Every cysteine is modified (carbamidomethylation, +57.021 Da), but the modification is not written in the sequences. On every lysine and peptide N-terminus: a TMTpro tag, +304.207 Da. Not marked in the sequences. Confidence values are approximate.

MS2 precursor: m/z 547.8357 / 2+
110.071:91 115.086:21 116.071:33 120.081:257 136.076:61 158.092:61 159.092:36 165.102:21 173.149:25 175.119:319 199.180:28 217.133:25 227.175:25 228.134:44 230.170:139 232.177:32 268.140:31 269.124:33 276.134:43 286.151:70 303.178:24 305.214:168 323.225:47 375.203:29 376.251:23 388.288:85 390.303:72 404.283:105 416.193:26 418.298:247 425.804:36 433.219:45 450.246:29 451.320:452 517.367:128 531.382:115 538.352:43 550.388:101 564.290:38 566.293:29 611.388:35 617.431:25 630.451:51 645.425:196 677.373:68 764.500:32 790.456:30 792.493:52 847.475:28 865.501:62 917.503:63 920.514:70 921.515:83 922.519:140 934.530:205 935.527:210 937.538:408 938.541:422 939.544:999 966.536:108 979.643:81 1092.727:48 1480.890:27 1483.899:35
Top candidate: ILNGAFR - 85%
Error: -0.0 ppm
Bonds covered: 4 of 6
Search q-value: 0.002
Precursor neutral mass: 1093.657 Da
Residues the ladder does not order: G4-F6
Labelled peaks: 175.119 -> y1, 120.081 -> imm F, 418.298 -> b1, 645.425 -> b3, 305.214 -> tag ion, 531.382 -> b2, 390.303 -> a1, 677.373 -> y6, 158.092 -> y1-NH3, 433.219 -> y4-NH3, 276.134 -> internal GAF, 564.290 -> y5, 450.246 -> y4, 617.431 -> a3

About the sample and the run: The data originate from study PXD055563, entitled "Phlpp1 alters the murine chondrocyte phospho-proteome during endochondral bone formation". In terms of species, the sample is from Mus musculus. The digest was prepared with trypsin. Spectrometer: Orbitrap Fusion Lumos.